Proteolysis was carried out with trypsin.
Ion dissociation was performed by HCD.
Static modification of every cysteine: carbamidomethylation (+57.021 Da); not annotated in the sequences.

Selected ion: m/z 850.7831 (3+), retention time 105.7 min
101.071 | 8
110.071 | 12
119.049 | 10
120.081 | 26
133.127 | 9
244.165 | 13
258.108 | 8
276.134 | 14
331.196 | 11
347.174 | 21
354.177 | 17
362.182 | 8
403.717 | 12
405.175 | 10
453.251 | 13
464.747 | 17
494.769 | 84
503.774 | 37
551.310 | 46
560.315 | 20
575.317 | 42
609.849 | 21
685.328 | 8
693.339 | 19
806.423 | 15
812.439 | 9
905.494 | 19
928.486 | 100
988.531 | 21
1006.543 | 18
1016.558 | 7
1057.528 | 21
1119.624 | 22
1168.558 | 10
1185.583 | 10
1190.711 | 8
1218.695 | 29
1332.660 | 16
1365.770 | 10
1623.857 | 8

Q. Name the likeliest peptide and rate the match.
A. RHIGNDIVTIVFQEPGAQPFSPK (0.99)

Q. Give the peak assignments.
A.
Imm-Q	101.071
Imm-H	110.071
Imm-F	120.081
y2	244.165
internal-QE	258.108
internal-FQ	276.134
y3	331.196
b6++	347.174
internal-PGAQ	354.177
b7++	403.717
internal-FQE	405.175
b8++	453.251
y9++	464.747
b9-H2O++	494.769
b9++	503.774
b10-H2O++	551.310
b10++	560.315
y5	575.317
b11++	609.849
b6	693.339
b7	806.423
b8	905.494
y9	928.486
b9	1006.543
y10	1057.528
b10	1119.624
y11-NH3	1168.558
y11	1185.583
b11	1218.695
y12	1332.660
b12	1365.770

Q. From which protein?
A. Signal-induced proliferation-associated 1-like protein 1 (SIPA1L1, O43166), residues 704 to 726.

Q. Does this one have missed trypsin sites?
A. Missed cleavages: 1; C-terminal to R1.